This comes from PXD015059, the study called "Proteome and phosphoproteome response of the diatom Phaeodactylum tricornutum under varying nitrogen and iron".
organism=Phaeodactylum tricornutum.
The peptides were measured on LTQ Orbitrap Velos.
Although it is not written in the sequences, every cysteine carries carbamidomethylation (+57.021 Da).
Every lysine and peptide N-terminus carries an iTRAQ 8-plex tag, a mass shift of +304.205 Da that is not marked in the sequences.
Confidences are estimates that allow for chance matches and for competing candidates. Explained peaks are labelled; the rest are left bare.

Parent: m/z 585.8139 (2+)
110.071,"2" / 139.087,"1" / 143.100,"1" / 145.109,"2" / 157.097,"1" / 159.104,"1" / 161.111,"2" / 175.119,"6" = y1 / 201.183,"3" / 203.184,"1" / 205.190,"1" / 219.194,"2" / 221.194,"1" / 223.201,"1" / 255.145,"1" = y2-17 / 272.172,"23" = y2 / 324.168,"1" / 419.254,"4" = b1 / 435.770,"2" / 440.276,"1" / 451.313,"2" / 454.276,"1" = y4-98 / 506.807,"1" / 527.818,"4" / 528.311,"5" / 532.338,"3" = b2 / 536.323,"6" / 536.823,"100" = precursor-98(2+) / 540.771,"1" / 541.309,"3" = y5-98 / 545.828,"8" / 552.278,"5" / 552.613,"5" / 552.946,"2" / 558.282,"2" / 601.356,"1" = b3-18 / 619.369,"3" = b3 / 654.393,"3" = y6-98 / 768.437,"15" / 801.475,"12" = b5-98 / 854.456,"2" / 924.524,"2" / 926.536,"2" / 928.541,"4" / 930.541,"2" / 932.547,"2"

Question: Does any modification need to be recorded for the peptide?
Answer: Yes, record phosphorylation on S5.

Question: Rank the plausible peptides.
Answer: NLSIS(+79.97)PR
Estimated probability: 99%
Alternative assignments: none